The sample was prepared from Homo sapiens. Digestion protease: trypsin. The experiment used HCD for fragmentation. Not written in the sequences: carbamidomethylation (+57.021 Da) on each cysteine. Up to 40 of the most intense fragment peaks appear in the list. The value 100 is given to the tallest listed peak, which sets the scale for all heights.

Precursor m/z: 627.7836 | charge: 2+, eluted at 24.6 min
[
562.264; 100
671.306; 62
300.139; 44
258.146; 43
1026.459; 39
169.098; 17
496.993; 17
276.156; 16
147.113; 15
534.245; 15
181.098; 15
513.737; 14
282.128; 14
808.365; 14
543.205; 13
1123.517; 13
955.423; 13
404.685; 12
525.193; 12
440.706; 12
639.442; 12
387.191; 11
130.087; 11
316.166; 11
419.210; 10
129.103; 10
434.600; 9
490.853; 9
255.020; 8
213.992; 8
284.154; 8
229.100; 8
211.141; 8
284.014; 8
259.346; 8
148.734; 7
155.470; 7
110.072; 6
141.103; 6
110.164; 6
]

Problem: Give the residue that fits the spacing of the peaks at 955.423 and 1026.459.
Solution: The observed gap, 71.036, agrees with the residue mass of alanine (A), 71.037.

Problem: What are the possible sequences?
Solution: MPAFHHEEEK, probability 0.99

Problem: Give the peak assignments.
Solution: [(562.264, "y9 2+"), (671.306, "y5"), (300.139, "b3"), (258.146, "y2-H2O"), (1026.459, "y8"), (169.098, "internal PA"), (276.156, "y2"), (147.113, "y1"), (534.245, "y4"), (513.737, "y8 2+"), (282.128, "b3-H2O"), (808.365, "y6"), (1123.517, "y9"), (955.423, "y7"), (404.685, "y6 2+"), (525.193, "internal HEEE"), (387.191, "y3-H2O"), (130.087, "y1-NH3"), (316.166, "internal PAF"), (129.103, "y1-H2O"), (229.100, "b2"), (110.072, "Imm-H"), (141.103, "internal PA-CO")]

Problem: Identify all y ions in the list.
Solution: y1, y2, y4, y5, y6, y7, y8 and y9.

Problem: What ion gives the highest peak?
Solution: m/z 562.264 corresponds to y9 2+, i.e. the last 9 residues (PAFHHEEEK), charge 2+.

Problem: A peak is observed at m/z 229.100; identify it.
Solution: You are looking at b2 at m/z 229.100, which corresponds to the first 2 residues (MP), charge 1+.